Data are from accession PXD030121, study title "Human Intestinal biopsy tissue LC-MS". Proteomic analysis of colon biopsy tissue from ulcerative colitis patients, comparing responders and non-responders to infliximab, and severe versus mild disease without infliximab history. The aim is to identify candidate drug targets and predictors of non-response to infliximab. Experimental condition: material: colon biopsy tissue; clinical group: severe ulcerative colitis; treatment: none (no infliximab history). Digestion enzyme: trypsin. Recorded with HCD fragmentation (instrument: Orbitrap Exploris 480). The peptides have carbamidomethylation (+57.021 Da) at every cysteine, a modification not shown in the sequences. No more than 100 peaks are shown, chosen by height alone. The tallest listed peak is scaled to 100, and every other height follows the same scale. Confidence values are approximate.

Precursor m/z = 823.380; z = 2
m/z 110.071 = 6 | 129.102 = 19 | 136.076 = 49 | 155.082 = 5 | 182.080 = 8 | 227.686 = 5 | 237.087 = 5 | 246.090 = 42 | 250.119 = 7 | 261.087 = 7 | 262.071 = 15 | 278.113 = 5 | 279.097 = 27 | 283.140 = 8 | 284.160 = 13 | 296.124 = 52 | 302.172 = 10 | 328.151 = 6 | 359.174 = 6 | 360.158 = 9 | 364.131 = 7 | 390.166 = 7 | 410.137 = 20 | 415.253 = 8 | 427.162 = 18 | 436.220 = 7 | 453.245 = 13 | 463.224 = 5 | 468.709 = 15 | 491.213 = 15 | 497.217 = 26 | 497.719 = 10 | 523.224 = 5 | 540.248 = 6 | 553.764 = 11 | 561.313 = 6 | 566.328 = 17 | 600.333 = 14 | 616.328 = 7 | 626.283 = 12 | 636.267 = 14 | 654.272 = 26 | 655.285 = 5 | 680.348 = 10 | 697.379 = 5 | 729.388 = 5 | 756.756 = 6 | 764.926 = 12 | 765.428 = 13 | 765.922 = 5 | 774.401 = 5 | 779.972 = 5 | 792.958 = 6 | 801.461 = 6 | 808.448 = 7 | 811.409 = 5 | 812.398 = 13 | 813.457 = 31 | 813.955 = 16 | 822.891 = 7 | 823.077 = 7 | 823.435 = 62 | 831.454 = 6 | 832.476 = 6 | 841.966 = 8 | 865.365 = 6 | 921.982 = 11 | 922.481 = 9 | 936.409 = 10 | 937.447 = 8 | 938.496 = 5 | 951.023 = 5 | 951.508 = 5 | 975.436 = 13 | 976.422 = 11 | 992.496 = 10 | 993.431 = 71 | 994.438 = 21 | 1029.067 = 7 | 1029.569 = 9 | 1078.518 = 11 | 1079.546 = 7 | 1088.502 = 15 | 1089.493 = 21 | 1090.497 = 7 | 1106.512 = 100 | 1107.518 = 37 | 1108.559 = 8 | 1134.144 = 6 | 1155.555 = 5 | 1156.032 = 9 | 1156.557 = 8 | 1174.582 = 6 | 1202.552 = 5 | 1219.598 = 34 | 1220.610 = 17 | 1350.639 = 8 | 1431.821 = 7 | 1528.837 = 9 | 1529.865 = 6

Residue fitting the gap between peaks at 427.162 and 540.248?
The residue mass of leucine or isoleucine (L/I) is 113.084, which matches the gap of 113.086.

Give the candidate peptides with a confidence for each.
TPEYYPNAGLIMNY, probability 99%

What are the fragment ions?
182.08 y1 +Y | 296.12 y2 +N | 427.16 y3 +M | 540.25 y4 +I | 992.50 y9 | 1155.56 y10 +Y | 328.15 b3 +TPE | 491.21 b4 +Y | 654.27 b5 +Y | 865.37 b7 +PN | 936.41 b8 +A | 993.43 b9 +G | 1106.51 b10 +L | 1219.60 b11 +I | 1350.64 b12 +M | 278.11 y2-H2O | 279.10 y2-NH3 | 410.14 y3-NH3 | 523.22 y4-NH3 | 636.27 b5-H2O | 1088.50 b10-H2O | 1089.49 b10-NH3 | 626.28 a5 | 1078.52 a10 | 246.09 internal MN | 283.14 internal PNA | 359.17 internal IMN | 390.17 internal PEY | 453.25 internal PNAGL | 566.33 internal PNAGLI | 136.08 imm(Y) | 994.44 b9 isotope | 1090.50 b10-NH3 isotope | 1107.52 b10 isotope | 1156.56 y10 isotope | 1220.61 b11 isotope

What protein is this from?
Apolipoprotein(a) (LPA, P08519), residues 177 to 190.

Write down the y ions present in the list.
y1, y2, y3, y4, y9 and y10.

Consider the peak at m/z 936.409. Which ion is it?
m/z 936.409 is identified as b8, representing the first 8 residues (TPEYYPNA), charge 1+.